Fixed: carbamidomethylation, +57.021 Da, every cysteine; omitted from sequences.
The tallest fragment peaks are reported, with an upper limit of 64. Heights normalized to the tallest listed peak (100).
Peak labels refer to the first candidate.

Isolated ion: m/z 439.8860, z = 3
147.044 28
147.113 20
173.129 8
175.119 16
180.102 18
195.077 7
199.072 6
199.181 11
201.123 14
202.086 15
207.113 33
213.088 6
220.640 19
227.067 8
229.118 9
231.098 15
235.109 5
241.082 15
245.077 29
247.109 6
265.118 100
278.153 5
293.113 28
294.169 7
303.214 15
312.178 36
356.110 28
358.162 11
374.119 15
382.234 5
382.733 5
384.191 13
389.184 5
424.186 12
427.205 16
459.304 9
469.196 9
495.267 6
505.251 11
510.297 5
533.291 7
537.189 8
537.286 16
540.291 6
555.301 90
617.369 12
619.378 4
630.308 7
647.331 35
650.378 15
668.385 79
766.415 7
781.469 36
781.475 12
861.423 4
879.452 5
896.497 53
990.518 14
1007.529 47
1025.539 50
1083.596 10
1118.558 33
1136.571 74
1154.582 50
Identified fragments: y(1) = 147.113 | internal-DL-CO = 201.123 | y(3) 2+ = 220.640 | internal-ED-H2O = 227.067 | internal-DL = 229.118 | internal-ED = 245.077 | a(2) = 265.118 | y(4) 2+ = 278.153 | b(2) = 293.113 | internal-HR = 294.169 | y(2) = 303.214 | internal-EED-H2O = 356.110 | internal-EDL = 358.162 | internal-EED = 374.119 | y(6)-H2O 2+ = 382.234 | y(6)-H2O 2+ isotope = 382.733 | b(4) = 537.189 | y(4)-H2O = 537.286 | y(4) = 555.301 | y(5)-H2O = 650.378 | y(5) = 668.385 | y(6) = 781.469 | y(7) = 896.497 | y(8)-H2O = 1007.529 | y(8) = 1025.539 | y(9)-H2O = 1136.571 | y(9) = 1154.582
Rank 1: YEEDLIDHRK (confidence 0.99)
Modifications: none | Formula: C57H88N16O20 | Explained intensity: 64% | Bonds covered: 9 of 9 | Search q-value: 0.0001 | Protein: Sorting nexin lst-4 (lst-4, Q8I4E2) | Position in protein: 297-306 | Taxon: Caenorhabditis elegans

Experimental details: Organism(s): Caenorhabditis elegans. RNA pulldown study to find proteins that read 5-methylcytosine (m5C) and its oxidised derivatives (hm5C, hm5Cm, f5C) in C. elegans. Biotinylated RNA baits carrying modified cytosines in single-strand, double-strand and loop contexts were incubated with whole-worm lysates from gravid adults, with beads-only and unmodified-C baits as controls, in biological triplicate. Conditions of this sample: material: whole worm lysate, RNA bait pulldown; time: gravid adult; medium: NGM plates with E. coli HB101. Proteolytic enzyme: trypsin. Instrument = Q Exactive. Note that fragments of known charge are reported as if singly charged.